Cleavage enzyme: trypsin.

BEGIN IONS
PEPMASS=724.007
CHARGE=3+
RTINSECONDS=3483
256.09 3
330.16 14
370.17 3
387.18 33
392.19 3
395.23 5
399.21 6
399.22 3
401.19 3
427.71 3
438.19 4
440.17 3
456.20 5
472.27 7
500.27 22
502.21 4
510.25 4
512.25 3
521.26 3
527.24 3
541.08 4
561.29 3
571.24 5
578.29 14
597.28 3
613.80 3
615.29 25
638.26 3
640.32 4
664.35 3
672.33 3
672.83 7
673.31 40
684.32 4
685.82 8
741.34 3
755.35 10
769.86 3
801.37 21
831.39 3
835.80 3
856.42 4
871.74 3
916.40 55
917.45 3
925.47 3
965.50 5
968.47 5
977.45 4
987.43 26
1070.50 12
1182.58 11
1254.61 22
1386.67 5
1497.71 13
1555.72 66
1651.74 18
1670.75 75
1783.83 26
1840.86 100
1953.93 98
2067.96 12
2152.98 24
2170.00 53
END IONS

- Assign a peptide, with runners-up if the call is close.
    TDLGIDPDKDLADQYDFTK, 0.99

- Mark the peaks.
  b3 330.16, b4 387.18, y6-18^2 392.19, y3 395.23, internal-DLGI 399.22, y6^2 401.19, b5 500.27, y4 510.25, b10-17^2 527.24, b6-18 597.28, b6 615.29, internal-PDKDLA 640.32, y11^2 672.33, y5 673.31, y13-17^2 769.86, y6 801.37, y7 916.40, y17-18^2 968.47, y8 987.43, b10 1070.50, b12 1254.61, b14 1497.71, y13 1555.72, y14 1670.75, y15 1783.83, y16 1840.86, y17 1953.93, precursor 2170.00